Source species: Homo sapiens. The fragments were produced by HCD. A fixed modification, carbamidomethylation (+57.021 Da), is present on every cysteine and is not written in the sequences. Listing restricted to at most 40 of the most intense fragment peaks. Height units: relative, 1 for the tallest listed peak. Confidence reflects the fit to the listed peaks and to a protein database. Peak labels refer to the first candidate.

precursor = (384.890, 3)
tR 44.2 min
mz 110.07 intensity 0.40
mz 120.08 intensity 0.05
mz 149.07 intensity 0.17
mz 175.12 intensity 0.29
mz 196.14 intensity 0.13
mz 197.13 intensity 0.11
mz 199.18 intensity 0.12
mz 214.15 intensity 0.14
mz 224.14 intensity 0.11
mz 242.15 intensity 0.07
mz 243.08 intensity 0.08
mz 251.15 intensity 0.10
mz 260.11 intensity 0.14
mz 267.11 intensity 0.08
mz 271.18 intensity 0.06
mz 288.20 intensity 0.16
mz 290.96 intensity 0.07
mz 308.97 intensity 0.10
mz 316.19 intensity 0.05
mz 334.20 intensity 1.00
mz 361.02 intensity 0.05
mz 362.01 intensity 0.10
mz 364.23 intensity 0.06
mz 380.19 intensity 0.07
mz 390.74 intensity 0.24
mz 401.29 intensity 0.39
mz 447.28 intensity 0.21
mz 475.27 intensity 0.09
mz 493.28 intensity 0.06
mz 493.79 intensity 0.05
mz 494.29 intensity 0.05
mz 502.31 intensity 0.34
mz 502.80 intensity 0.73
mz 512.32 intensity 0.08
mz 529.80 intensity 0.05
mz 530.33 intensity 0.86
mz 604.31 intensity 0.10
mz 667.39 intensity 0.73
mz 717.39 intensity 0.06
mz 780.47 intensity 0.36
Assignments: y1 175.12 | y2 288.20 | y3 401.29 | y4 530.33 | y5 667.39 | y5++ 334.20 | y6 780.47 | y6++ 390.74 | y7++ 447.28 | b2 260.11 | y2-NH3 271.18 | y4-H2O 512.32 | y8-H2O++ 502.31 | y8-NH3++ 502.80 | b2-NH3 243.08 | int(QL-CO) 214.15 | int(QL) 242.15 | int(LH) 251.15 | int(HE) 267.11 | int(LLH) 364.23 | int(LHE) 380.19 | int(LLHE) 493.28 | imm H 110.07
Proposed sequence: MQLLHEIIR
Probability correct: 99%
Could also be: -
PTMs: none; Bond coverage: 7 of 8; Neutral mass: 1151.648 Da